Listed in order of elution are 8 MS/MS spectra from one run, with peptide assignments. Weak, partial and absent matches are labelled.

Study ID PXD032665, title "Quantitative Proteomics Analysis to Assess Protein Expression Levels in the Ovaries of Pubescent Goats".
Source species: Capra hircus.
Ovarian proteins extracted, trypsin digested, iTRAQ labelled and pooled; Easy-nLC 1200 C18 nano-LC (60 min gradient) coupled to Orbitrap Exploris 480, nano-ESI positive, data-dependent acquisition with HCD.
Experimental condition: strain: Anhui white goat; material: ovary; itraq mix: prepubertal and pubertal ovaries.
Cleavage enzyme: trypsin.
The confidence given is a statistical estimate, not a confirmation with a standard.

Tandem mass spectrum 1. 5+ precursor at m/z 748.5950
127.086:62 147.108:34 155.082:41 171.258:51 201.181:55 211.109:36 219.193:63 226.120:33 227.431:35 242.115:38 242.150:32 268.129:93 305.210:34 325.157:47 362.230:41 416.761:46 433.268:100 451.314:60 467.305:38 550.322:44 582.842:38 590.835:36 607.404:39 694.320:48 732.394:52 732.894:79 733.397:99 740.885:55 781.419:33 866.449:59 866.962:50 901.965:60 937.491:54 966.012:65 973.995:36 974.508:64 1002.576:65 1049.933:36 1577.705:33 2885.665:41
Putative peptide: [iTRAQ8plex]-GAP[Oxidation]GEK[iTRAQ8plex]GEGGPP[Oxidation]GAAGP[Oxidation]P[Oxidation]GGSGPAGPP[Oxidation]GPQGVK[iTRAQ8plex]
Confidence in the match: speculative, 15%
Alternative assignments: [iTRAQ8plex]-GAP[Oxidation]GEK[iTRAQ8plex]GEGGPP[Oxidation]GAAGPP[Oxidation]GGSGP[Oxidation]AGPP[Oxidation]GPQGVK[iTRAQ8plex] (speculative, 15%); other (fair, 70%)
The fragments leave the site open.
Peaks accounted for under the best match: 433.268 b2, 733.397 b10++ isotope, 268.129 int GPP[Oxidation], 732.894 b10++, 1002.576 y7, 966.012 b16++, 127.086 int GP-CO, 901.965 b14++, 451.314 y1, 866.449 b13++, 937.491 b15++, 416.761 y5++, 550.322 y8++, 362.230 b1, 155.082 int GP, 607.404 y3, 582.842 b6++, 305.210 whole tag, 781.419 b11++

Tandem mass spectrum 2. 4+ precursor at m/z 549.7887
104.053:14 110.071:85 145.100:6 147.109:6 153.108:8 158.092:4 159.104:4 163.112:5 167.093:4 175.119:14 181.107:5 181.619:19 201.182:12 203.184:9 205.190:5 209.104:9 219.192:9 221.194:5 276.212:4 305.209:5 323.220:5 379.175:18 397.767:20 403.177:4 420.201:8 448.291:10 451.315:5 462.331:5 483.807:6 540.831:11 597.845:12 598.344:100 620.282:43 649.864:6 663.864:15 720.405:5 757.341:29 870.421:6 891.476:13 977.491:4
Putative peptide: none found

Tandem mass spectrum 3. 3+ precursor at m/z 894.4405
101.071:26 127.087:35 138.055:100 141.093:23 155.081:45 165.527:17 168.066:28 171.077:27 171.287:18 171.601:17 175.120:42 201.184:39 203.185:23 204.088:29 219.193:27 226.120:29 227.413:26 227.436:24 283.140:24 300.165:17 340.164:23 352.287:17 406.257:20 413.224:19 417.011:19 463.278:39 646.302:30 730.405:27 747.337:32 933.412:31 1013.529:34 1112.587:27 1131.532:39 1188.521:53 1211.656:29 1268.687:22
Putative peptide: [iTRAQ8plex]-TGPP[Oxidation]GP[Oxidation]P[Oxidation]GVVGPQGPTGETGPMGER
Confidence in the match: fair, 70%
Alternative assignments: other (speculative, 30%)
Peaks accounted for: 1188.521 y12, 175.120 y1, 463.278 b2, 1131.532 y11, 1013.529 b8, 747.337 y7, 933.412 y9, 646.302 y6, 1211.656 b10, 1112.587 b9, 730.405 b5, 101.071 immonium Q, 283.140 int GPQ, 340.164 int GPQG, 1268.687 b11, 406.257 b1

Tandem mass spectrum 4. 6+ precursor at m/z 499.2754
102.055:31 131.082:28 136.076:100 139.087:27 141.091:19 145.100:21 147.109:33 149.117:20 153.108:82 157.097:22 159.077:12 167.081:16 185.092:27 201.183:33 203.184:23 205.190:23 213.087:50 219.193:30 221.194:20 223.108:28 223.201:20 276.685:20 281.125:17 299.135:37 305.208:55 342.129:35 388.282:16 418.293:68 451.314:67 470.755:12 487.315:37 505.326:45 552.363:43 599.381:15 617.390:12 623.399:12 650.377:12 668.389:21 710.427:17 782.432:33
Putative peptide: [iTRAQ8plex]-ISYNPDEPSK[iTRAQ8plex]PSNIESATK[iTRAQ8plex] via the M+1 peak
Confidence in the match: fair, 80%
Alternative assignments: [iTRAQ8plex]-ISYNPDEPSK[iTRAQ8plex]PSN[Deamidated]IESATK[iTRAQ8plex] (speculative, 10%)
The 1 Da shift has two readings: isotope or deamidation.
Peaks accounted for under the best match: 136.076 immonium Y, 418.293 b1, 451.314 y1, 305.208 whole tag, 505.326 b2, 552.363 y2, 299.135 int PSN, 487.315 b2-H2O, 342.129 int PDE, 782.432 b4, 102.055 immonium E, 668.389 b3, 276.685 y2++, 281.125 int PSN-H2O, 710.427 y4, 599.381 int PSK[iTRAQ8plex]-H2O, 617.390 int PSK[iTRAQ8plex], 623.399 y3, 650.377 b3-H2O

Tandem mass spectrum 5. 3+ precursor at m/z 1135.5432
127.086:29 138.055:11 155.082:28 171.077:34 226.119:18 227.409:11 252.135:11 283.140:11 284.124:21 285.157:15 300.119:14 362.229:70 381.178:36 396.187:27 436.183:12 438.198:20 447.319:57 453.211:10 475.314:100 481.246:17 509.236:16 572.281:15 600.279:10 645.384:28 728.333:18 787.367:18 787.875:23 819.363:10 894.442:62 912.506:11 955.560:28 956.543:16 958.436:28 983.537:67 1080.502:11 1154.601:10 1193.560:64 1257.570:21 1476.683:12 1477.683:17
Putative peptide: [iTRAQ8plex]-GLP[Oxidation]GPP[Oxidation]GAP[Oxidation]GPQGFQGPPGEP[Oxidation]GEP[Oxidation]GASGPM[Oxidation]GPR
Confidence in the match: speculative, 30%
Alternative assignments: other (fair, 70%)
Peaks accounted for: 475.314 b2, 362.229 b1, 983.537 b8, 894.442 y10-CH4SO, 447.319 a2, 645.384 b4, 958.436 y10, 396.187 int P[Oxidation]GPQ, 787.875 y17-CH4SO++ isotope, 1257.570 y13, 284.124 int PGE, 438.198 int P[Oxidation]GPP[Oxidation]G, 787.367 y17-CH4SO++, 509.236 int P[Oxidation]GPP[Oxidation]GA, 300.119 int GEP[Oxidation], 1080.502 y12-CH4SO, 252.135 int GPP, 912.506 b7, 283.140 int GPQ, 600.279 int P[Oxidation]GPQGF, 819.363 y17++

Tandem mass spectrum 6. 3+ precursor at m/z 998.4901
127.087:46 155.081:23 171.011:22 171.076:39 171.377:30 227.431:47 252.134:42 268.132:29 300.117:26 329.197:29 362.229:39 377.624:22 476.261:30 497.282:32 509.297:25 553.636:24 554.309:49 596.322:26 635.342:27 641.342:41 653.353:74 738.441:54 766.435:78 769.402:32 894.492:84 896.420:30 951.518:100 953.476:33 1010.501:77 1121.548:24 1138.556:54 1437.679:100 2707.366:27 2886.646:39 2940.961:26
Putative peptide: [iTRAQ8plex]-GFSGLQGPPGPP[Oxidation]GSP[Oxidation]GEQGPSGASGPAGPR
Confidence in the match: tentative, 55%
Alternative assignments: [iTRAQ8plex]-GFSGLQGPP[Oxidation]GPPGSP[Oxidation]GEQGPSGASGPAGPR (speculative, 15%); other (speculative, 30%)
The fragments leave the site open.
Peaks accounted for under the best match: 1437.679 y16, 951.518 b7, 894.492 b6, 766.435 b5, 1010.501 y12, 653.353 b4, 738.441 a5, 1138.556 y13, 554.309 y6, 127.087 int GP-CO, 252.134 int GPP, 641.342 y7, 171.076 int P[Oxidation]G, 362.229 b1, 953.476 y11, 769.402 y9, 497.282 y5, 896.420 y20++, 329.197 y3, 635.342 b4-H2O, 300.117 int P[Oxidation]GE, 509.297 b2, 1121.548 y13-NH3, 155.081 int GP

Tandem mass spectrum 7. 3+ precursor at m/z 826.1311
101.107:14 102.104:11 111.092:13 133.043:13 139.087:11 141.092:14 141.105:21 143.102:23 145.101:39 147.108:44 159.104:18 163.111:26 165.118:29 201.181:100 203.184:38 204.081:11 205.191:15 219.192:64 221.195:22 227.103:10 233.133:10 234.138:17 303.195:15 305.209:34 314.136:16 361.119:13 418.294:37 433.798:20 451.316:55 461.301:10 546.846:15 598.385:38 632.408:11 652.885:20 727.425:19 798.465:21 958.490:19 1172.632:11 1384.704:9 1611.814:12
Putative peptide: [iTRAQ8plex]-LK[iTRAQ8plex]P[Oxidation]EPDTLC[Carbamidomethyl]AEFK[iTRAQ8plex]
Confidence in the match: fair, 70%
Alternative assignments: other (speculative, 30%)
Peaks accounted for: 451.316 y1, 598.385 y2, 418.294 b1, 305.209 whole tag, 798.465 y4, 652.885 b6++, 727.425 y3, 958.490 y5, 314.136 int PDT, 546.846 b4++, 133.043 immonium C(cam), 361.119 int C[Carbamidomethyl]AE, 1172.632 y7, 1384.704 y9

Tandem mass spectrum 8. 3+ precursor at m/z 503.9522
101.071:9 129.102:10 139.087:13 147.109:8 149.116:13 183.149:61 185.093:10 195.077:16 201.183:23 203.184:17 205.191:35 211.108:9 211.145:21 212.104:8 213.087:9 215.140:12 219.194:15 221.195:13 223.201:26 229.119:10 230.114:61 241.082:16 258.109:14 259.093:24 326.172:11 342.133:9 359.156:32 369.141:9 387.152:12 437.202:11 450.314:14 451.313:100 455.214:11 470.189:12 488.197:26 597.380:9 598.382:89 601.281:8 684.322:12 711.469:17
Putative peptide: TQEELTPLFK[iTRAQ8plex]
Confidence in the match: firm, 99%
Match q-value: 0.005
Peaks accounted for: 451.313 y1, 598.382 y2, 183.149 int PL-CO, 230.114 b2, 359.156 b3, 488.197 b4, 259.093 int EE, 211.145 int PL, 711.469 y3, 241.082 int EE-H2O, 258.109 int QE, 684.322 b6-H2O, 470.189 b4-H2O, 387.152 int QEE, 215.140 int LT, 213.087 b2-NH3, 342.133 b3-NH3, 369.141 int QEE-H2O, 101.071 immonium Q, 601.281 b5, 212.104 b2-H2O